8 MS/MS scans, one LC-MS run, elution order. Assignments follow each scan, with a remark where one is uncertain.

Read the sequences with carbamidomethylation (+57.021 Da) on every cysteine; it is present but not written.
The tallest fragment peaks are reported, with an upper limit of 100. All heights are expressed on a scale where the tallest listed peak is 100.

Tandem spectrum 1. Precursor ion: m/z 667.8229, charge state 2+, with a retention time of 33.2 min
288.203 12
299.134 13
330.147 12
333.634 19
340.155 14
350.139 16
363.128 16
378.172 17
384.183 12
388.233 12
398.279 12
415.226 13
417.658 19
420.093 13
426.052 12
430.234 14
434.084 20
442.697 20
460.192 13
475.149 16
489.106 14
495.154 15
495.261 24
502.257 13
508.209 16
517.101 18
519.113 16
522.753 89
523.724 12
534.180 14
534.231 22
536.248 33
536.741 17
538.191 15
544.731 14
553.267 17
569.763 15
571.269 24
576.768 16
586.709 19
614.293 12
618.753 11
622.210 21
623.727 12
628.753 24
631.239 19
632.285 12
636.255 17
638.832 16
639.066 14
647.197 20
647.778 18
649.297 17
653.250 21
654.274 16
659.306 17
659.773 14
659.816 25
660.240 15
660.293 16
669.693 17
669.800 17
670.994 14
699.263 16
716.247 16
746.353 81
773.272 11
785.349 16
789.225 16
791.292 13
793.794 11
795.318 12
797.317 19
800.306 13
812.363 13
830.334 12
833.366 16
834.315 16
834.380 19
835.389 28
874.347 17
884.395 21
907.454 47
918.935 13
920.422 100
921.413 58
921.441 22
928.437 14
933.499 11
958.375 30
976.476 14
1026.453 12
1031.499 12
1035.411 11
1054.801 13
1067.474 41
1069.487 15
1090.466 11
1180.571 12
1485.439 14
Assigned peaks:
| m/z | ion |
|---|---|
| 649.297 | y5 |
| 746.353 | y6 +P |
| 1067.474 | y9 +FSS |
| 415.226 | b4 |
| 502.257 | b5 +S |
| 659.306 | parent-NH3 2+ |
Leading candidate: PGIFSSPVCTNR
Chance of being right: 95%
Lower-ranked matches: n/a
Elemental formula: C57H91N17O18S
Calculated monoisotopic mass: 1333.6449 Da
Cleavages seen: 5 of 11

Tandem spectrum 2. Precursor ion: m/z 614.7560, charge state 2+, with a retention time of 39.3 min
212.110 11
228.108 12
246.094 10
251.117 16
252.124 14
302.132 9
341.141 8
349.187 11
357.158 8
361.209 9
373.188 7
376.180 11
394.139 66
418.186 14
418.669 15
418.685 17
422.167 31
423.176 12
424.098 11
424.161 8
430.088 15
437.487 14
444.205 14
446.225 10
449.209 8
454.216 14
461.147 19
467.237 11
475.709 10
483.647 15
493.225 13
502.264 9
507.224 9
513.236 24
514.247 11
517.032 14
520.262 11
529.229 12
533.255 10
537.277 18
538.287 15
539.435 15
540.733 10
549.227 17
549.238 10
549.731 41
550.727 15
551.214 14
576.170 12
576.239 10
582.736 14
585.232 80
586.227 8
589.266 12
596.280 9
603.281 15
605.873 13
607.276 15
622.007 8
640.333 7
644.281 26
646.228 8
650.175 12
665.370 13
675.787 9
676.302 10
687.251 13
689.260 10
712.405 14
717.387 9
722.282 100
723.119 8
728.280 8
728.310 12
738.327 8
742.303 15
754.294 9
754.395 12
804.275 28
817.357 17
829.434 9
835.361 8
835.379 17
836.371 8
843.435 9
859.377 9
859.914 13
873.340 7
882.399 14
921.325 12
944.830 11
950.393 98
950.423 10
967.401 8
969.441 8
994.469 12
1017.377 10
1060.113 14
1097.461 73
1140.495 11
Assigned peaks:
| m/z | ion |
|---|---|
| 422.167 | y3 +CDK |
| 585.232 | y4 +Y |
| 722.282 | y5 +H |
| 835.379 | y6 +L |
| 418.186 | y6 2+ |
| 950.393 | y7 +D |
| 475.709 | y7 2+ |
| 1097.461 | y8 +F |
| 549.238 | y8 2+ |
| 394.139 | b3 +MFD |
| 507.224 | b4 +L |
| 644.281 | b5 +H |
| 817.357 | y6-H2O |
| 540.733 | y8-NH3 2+ |
| 251.117 | a2 |
Leading candidate: MFDLHYCDK
Chance of being right: 99%
Lower-ranked matches: n/a
Elemental formula: C54H77N13O16S2
Calculated monoisotopic mass: 1227.5053 Da
Cleavages seen: 6 of 8

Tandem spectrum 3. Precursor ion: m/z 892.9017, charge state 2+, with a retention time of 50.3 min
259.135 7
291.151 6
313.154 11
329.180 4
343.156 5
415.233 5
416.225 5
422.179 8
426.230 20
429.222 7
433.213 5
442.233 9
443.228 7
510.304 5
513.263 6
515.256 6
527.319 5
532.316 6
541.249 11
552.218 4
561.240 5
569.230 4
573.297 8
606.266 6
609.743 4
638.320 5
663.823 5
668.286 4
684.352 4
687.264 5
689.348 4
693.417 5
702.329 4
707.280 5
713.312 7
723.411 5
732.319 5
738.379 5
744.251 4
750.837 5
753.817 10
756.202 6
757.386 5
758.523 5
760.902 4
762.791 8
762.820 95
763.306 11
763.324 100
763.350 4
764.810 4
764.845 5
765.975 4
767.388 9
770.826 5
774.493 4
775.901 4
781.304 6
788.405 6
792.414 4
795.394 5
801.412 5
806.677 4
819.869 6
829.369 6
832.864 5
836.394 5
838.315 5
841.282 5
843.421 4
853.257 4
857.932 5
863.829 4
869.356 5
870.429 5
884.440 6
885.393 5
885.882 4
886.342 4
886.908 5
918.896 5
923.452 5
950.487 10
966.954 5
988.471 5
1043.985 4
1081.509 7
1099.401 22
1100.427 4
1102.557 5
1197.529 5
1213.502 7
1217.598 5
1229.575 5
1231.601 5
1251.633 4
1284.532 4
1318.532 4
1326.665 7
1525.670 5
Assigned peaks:
| m/z | ion |
|---|---|
| 552.218 | y4 |
| 1099.401 | y9 |
| 762.820 | y14 2+ |
| 415.233 | b4 |
| 573.297 | b6 +SA |
| 801.412 | b8 +LN[+0.9840] |
| 763.306 | y6-NH3 |
| 753.817 | y14-H2O 2+ |
| 329.180 | int GSAL |
| 426.230 | int PGSAL |
| 763.324 | y14 2+ 13C |
Leading candidate: FIPGSALN[+0.9840]GM[+15.9949]VEMMDR
Chance of being right: 30%
Lower-ranked matches: n/a

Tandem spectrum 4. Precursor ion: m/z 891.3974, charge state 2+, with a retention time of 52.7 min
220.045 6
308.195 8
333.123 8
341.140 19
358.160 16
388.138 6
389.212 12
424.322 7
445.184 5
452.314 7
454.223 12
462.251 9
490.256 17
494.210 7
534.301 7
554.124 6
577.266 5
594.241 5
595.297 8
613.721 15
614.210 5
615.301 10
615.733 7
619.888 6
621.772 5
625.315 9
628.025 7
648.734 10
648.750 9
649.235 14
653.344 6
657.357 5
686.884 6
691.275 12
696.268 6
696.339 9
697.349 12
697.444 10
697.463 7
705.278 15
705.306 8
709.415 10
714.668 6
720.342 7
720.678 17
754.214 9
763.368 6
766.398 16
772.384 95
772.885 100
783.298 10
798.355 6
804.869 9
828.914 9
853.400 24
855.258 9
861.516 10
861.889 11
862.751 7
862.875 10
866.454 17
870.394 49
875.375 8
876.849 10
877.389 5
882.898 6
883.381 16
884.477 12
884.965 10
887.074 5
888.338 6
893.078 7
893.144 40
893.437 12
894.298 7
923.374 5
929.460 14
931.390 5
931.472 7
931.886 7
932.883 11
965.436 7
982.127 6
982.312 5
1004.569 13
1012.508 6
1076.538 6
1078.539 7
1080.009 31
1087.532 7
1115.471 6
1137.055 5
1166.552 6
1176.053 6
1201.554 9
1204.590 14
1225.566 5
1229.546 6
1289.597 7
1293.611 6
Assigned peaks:
| m/z | ion |
|---|---|
| 462.251 | y4 |
| 625.315 | y5 +Y |
| 696.339 | y6 +A |
| 866.454 | y8 +GL |
| 1201.554 | y11 +DGY |
| 862.875 | y15 2+ |
| 494.210 | b4 |
| 696.268 | b6 +SD |
| 1012.508 | y9-NH3 |
| 882.898 | parent-NH3 2+ |
Leading candidate: GCYLSDGYGLAYDLSK
Chance of being right: 60%
Lower-ranked matches: n/a

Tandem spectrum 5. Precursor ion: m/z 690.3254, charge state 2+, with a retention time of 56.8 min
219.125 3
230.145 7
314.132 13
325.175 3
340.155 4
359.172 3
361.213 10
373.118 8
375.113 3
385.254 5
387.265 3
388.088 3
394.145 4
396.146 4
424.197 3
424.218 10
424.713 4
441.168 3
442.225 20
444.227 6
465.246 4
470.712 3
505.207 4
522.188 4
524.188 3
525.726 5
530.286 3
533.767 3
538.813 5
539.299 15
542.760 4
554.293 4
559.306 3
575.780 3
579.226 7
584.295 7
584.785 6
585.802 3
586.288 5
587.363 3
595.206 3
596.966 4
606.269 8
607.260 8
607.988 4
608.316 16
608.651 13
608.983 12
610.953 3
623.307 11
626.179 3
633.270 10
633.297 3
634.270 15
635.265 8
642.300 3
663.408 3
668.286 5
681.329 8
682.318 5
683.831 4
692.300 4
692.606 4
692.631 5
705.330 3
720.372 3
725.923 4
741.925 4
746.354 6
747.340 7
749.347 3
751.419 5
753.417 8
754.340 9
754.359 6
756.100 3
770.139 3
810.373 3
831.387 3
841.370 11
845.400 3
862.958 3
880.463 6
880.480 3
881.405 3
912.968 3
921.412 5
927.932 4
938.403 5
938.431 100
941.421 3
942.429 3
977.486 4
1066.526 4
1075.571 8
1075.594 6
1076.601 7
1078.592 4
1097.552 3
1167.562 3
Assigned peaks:
| m/z | ion |
|---|---|
| 361.213 | y3 +VSR |
| 623.307 | y5 +FD |
| 754.359 | y6 +M |
| 841.370 | y7 +S |
| 938.431 | y8 +P |
| 1066.526 | y9 +K |
| 533.767 | y9 2+ |
| 1167.562 | y10 +T |
| 584.295 | y10 2+ |
| 314.132 | b3 +PDT |
| 442.225 | b4 +K |
| 921.412 | y8-NH3 |
| 575.780 | y10-NH3 2+ |
| 633.297 | y11-NH3 2+ |
| 424.218 | b4-H2O |
| 681.329 | parent-H2O 2+ |
Leading candidate: PDTKPSMFDVSR
Chance of being right: 99%
Lower-ranked matches: n/a
Elemental formula: C59H94N16O20S
Calculated monoisotopic mass: 1378.6551 Da
Cleavages seen: 7 of 11

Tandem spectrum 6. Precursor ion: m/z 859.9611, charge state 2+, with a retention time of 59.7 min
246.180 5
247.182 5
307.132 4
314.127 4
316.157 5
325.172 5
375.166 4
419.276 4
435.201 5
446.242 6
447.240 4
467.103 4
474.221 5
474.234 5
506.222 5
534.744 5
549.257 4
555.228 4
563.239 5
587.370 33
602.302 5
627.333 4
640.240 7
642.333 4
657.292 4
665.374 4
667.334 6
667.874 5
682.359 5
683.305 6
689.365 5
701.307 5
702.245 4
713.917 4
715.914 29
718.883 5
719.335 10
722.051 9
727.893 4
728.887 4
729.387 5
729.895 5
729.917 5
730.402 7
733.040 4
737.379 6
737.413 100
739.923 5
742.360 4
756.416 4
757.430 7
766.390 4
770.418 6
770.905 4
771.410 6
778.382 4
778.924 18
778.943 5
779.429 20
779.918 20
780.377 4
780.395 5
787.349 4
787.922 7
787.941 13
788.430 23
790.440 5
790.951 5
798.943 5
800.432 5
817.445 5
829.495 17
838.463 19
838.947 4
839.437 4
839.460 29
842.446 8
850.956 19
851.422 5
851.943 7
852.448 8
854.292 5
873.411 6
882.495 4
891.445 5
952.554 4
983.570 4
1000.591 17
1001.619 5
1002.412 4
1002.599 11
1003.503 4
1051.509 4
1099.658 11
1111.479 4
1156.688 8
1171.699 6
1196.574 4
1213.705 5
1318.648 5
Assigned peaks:
| m/z | ion |
|---|---|
| 246.180 | y2 +VK |
| 587.370 | y5 +DLI |
| 829.495 | y7 +LE |
| 1000.591 | y8 +K[+43.0058] |
| 1099.658 | y9 +V |
| 1156.688 | y10 +G |
| 1213.705 | y11 +G |
| 737.413 | y13 2+ +PY |
| 787.941 | y14 2+ +T |
| 506.222 | b5 |
| 563.239 | b6 +G |
| 719.335 | b8 +GV |
| 1003.503 | b10 +K[+43.0058]L |
| 737.379 | b14 2+ |
| 983.570 | y8-NH3 |
| 728.887 | y13-NH3 2+ |
| 778.943 | y14-H2O 2+ |
| 779.429 | y14-NH3 2+ |
| 701.307 | b8-H2O |
| 873.411 | b9-NH3 |
| 778.382 | b15-NH3 2+ |
| 850.956 | parent-H2O 2+ |
| 375.166 | int PYGG |
| 474.234 | int PYGGV |
| 729.387 | y13-NH3 2+ 13C |
| 729.895 | y13-NH3 2+ 13C2 |
| 730.402 | y13-NH3 2+ 13C3 |
Leading candidate: GSTPYGGVK[+43.0058]LEDLIVK
Chance of being right: 90%
Lower-ranked matches: n/a
Elemental formula: C77H127N19O25
Calculated monoisotopic mass: 1717.9251 Da
Cleavages seen: 10 of 15

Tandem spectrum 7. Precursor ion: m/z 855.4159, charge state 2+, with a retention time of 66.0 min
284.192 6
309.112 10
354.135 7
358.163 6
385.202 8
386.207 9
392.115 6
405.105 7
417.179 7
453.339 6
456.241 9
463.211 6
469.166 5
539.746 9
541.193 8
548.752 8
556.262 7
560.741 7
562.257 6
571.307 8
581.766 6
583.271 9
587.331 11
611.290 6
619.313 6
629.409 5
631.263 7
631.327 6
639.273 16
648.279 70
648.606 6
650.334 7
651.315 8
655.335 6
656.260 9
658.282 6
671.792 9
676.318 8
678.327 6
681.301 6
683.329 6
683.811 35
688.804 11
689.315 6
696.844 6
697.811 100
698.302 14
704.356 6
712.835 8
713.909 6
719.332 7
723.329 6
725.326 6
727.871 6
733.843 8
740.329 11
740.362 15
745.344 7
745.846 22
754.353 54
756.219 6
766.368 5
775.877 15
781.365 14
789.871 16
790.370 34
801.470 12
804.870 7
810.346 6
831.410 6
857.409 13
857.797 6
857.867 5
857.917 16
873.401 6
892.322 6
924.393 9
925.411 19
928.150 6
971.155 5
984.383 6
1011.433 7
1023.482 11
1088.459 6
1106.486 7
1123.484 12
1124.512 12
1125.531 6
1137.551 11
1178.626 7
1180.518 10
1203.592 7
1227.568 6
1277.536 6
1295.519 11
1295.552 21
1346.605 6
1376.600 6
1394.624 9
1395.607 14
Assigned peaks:
| m/z | ion |
|---|---|
| 587.331 | y6 |
| 810.346 | b8 |
| 562.257 | b11 2+ +EAI |
| 1180.518 | b12 +G |
| 1295.552 | b13 +D |
| 648.279 | b13 2+ |
| 1394.624 | b14 +V |
| 697.811 | b14 2+ |
| 754.353 | b15 2+ +L |
| 789.871 | b16 2+ +A |
| 354.135 | b4-H2O |
| 656.260 | b7-NH3 |
| 1106.486 | b11-NH3 |
| 581.766 | b12-H2O 2+ |
| 1277.536 | b13-H2O |
| 639.273 | b13-H2O 2+ |
| 1376.600 | b14-H2O |
| 688.804 | b14-H2O 2+ |
| 745.344 | b15-H2O 2+ |
| 745.846 | b15-NH3 2+ |
| 781.365 | b16-NH3 2+ |
| 284.192 | int VLA |
| 385.202 | int IGDV |
Leading candidate: EGANPGFHEAIGDVLAL
Chance of being right: 70%
Lower-ranked matches: n/a

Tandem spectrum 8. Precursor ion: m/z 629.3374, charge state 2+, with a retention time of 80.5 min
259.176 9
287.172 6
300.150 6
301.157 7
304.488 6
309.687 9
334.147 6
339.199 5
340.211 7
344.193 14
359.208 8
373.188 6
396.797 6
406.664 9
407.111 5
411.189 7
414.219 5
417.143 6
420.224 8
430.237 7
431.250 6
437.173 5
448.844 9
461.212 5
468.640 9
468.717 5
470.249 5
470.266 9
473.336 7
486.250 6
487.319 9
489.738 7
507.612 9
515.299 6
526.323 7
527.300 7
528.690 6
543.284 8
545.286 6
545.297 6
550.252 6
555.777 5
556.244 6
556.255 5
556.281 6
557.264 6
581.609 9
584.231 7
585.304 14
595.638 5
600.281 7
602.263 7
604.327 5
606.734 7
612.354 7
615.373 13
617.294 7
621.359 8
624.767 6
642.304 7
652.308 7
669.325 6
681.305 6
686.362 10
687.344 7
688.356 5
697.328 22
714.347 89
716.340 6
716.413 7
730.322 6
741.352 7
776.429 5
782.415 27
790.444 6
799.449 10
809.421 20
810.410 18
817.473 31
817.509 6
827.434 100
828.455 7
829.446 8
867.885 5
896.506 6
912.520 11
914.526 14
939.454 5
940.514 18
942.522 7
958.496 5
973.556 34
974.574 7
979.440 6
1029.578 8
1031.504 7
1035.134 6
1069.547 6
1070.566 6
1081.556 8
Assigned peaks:
| m/z | ion |
|---|---|
| 431.250 | y4 |
| 339.199 | b3 +IPQ |
| 543.284 | b5 +GF |
| 714.347 | b7 +GN |
| 827.434 | b8 +L |
| 940.514 | b9 +L |
| 1069.547 | b10 +E |
| 300.150 | y3-H2O |
| 526.323 | y5-H2O |
| 697.328 | b7-NH3 |
| 809.421 | b8-H2O |
| 810.410 | b8-NH3 |
| 912.520 | a9 |
Leading candidate: IPQGFGNLLEGL
Chance of being right: 99%
Lower-ranked matches: n/a
Elemental formula: C58H92N14O17
Calculated monoisotopic mass: 1256.6765 Da
Cleavages seen: 6 of 11

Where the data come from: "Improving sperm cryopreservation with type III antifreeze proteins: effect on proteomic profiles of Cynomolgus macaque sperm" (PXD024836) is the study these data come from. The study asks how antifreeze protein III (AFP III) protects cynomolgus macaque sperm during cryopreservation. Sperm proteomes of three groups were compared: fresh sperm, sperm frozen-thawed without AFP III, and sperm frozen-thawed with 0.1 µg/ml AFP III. Recorded for this sample: organism: Macaca fascicularis; material: sperm. The protease used was trypsin. Source instrument: timsTOF Pro.